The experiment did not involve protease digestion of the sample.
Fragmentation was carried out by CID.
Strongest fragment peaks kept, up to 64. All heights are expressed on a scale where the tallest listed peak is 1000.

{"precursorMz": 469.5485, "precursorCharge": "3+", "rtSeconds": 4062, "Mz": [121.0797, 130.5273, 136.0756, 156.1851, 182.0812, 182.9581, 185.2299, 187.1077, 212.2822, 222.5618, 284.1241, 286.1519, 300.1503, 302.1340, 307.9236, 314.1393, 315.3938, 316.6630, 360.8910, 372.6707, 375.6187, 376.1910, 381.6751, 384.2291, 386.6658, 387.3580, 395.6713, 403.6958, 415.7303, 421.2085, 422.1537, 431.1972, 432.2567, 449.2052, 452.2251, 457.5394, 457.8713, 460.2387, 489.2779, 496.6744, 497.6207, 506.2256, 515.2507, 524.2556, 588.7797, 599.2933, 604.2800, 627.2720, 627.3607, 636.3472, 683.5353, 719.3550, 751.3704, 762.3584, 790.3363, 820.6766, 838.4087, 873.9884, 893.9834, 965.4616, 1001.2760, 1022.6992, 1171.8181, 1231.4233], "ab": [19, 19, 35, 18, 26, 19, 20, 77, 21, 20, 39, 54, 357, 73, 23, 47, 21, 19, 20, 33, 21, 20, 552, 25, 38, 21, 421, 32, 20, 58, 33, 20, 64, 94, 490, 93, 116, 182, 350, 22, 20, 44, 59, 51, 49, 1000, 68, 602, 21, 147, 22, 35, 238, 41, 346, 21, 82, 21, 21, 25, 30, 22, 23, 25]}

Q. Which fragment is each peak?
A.
182.0812 y1 +Y
452.2251 y3 +NR
599.2933 y4 +F
300.1503 y4(2+)
762.3584 y5 +Y
524.2556 y7(2+) +RE
588.7797 y8(2+) +E
515.2507 y7-H2O(2+)
627.2720 b5-H2O
314.1393 b5-H2O(2+)
790.3363 b6-H2O
395.6713 b6-H2O(2+)
604.2800 b9-H2O(2+)
286.1519 int. ER
136.0756 immonium Y

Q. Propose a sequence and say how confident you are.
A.
#1 ETEREYFNRY, 99%